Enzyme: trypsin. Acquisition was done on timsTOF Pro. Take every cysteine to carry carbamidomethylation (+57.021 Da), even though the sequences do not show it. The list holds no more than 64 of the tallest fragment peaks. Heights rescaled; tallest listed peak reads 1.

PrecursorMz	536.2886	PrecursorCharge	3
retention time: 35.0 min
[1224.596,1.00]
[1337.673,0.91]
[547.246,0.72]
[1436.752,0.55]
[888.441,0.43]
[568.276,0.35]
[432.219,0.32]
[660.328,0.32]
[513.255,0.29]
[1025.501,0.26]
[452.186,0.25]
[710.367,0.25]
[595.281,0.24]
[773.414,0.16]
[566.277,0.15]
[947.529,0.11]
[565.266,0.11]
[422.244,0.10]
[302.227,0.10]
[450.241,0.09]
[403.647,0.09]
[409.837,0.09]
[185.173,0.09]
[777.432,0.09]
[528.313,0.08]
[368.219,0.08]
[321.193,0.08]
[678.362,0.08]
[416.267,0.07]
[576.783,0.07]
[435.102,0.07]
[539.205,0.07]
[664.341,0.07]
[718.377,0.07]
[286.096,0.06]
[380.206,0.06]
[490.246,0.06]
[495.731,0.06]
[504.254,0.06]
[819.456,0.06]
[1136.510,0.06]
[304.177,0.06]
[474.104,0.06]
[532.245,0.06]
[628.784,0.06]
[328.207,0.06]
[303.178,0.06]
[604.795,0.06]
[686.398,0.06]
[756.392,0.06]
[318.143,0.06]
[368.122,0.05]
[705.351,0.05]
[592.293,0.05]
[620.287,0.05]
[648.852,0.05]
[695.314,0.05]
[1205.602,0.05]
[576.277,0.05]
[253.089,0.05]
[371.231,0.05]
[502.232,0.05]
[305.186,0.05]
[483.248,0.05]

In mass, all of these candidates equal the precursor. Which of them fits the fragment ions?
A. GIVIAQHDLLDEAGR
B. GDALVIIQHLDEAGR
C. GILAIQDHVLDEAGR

The answer is A. Matched b and y ions per candidate: 12 for A, 5 for B and 7 for C.

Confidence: 0.99
Peak labels:
  1224.596 y11
  1337.673 y12
  547.246 y5
  1436.752 y13
  888.441 y8
  568.276 y10-H2O^2
  432.219 y4
  660.328 y6
  513.255 y9^2
  1025.501 y9
  452.186 AQHD internal
  710.367 y13-NH3^2
  773.414 y7
  947.529 b9
  504.254 y9-H2O^2
  303.178 y3
  756.392 y7-NH3